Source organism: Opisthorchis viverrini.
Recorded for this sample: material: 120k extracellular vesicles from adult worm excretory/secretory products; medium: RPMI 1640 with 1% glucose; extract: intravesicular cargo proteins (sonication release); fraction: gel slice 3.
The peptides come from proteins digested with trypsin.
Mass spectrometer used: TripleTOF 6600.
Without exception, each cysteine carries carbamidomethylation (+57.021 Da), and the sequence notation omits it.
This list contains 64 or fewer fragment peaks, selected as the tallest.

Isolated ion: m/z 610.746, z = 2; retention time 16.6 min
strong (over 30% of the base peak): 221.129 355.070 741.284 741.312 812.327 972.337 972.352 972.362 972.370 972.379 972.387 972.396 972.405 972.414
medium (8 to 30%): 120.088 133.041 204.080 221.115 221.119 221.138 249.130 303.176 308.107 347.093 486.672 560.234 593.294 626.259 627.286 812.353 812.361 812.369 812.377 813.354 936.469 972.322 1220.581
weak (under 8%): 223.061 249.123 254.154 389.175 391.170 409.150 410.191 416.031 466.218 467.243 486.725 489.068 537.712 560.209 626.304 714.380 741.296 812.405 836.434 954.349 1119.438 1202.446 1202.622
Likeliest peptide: TFCADCYQR, 0.99
Mods: only the fixed ones
Calculated mass: 1219.4750 Da
Cleavages seen: 6 of 8
Protein match: UBA domain-containing protein (T265_13348, A0A074ZQ66)
Position in protein: 168-176
Organism: Opisthorchis viverrini
Measured neutral mass: 1219.477 Da
Marked peaks:
imm. C(cam): 133.041
a2: 221.129
b2: 249.123
y2: 303.176
b3: 409.150
y7++: 486.672
y8++: 560.209
y4: 626.259
y5: 741.296
y6: 812.327
y7-H2O: 954.349
y7: 972.370
y8: 1119.438